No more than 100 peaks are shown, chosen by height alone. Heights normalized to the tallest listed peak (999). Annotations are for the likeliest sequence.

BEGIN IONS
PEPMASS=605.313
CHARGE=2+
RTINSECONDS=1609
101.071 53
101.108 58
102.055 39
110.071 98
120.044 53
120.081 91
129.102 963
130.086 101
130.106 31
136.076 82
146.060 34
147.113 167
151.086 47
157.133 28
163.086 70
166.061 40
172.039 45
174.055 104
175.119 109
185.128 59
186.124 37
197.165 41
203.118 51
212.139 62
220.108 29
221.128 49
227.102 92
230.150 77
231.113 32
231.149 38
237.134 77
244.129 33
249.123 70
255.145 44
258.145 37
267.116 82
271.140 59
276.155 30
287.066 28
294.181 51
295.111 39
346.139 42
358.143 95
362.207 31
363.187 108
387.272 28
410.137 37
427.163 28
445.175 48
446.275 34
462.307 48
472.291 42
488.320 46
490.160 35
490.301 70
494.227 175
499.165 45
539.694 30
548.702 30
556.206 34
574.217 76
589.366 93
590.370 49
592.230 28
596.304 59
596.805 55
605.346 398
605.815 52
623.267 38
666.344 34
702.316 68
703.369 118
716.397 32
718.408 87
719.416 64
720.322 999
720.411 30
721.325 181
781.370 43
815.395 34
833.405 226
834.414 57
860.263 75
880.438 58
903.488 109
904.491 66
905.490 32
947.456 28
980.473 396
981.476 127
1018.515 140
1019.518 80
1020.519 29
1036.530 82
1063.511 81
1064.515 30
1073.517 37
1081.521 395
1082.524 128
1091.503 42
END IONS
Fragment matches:
- 101.108: a_1
- 102.055: imm E
- 120.081: imm F
- 129.102: y_1-H2O
- 130.086: y_1-NH3
- 130.106: y_1-H2O 13C
- 147.113: y_1
- 212.139: b_2-H2O
- 221.128: internal TF-CO
- 227.102: internal PE
- 230.150: b_2
- 231.113: internal TF-H2O
- 249.123: internal TF
- 258.145: y_2-H2O
- 276.155: y_2
- 294.181: b_5(2+)
- 358.143: internal PEM
- 362.207: internal TFL
- 363.187: y_3
- 445.175: internal PEMS
- 462.307: a_4
- 472.291: b_4-H2O
- 490.301: b_4
- 494.227: y_4
- 574.217: internal PEMSE
- 596.304: parent-H2O(2+)
- 596.805: parent-H2O(2+) 13C
- 623.267: y_5
- 702.316: y_6-H2O
- 716.397: b_6
- 720.322: y_6
- 721.325: y_6 13C
- 815.395: y_7-H2O
- 833.405: y_7
- 834.414: y_7 13C
- 980.473: y_8
- 981.476: y_8 13C
- 1063.511: b_9
- 1064.515: b_9 13C
- 1081.521: y_9
- 1082.524: y_9 13C
Candidates:
#1 KTFLPEMSEK | 99%
Chemical formula: C54H88N12O17S; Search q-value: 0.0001; Order taken from the database: none

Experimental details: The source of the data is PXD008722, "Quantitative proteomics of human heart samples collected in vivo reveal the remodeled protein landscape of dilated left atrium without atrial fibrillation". In terms of species, the sample is from Homo sapiens. Sample details: material: right atrium biopsy; clinical group: mitral valve regurgitation; fraction: 10. Peptides were produced with trypsin as the protease. Tandem mass spectra were obtained on Q Exactive by means of HCD fragmentation.